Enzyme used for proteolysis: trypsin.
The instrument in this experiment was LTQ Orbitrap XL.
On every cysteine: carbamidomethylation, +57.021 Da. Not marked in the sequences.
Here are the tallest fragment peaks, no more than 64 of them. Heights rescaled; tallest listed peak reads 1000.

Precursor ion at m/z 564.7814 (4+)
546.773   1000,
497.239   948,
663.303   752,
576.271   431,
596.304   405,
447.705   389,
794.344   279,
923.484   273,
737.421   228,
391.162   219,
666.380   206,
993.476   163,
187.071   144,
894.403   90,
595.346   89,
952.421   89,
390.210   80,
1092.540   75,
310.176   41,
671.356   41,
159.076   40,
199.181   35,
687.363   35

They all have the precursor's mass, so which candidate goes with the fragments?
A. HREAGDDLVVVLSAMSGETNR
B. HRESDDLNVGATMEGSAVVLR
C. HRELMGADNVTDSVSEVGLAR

Option A: HREAGDDLVVVLSAMSGETNR.

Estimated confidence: 99%
Interpreted peaks: 390.21 = y3+, 576.27 = y5+, 663.30 = y6+, 794.34 = y7+, 952.42 = y9+, 391.16 = b7++, 894.40 = b8+, 447.71 = b8++, 993.48 = b9+, 497.24 = b9++, 1092.54 = b10+, 546.77 = b10++, 596.30 = b11++, 687.36 = b13-H2O++, 159.08 = SA internal, 187.07 = GE internal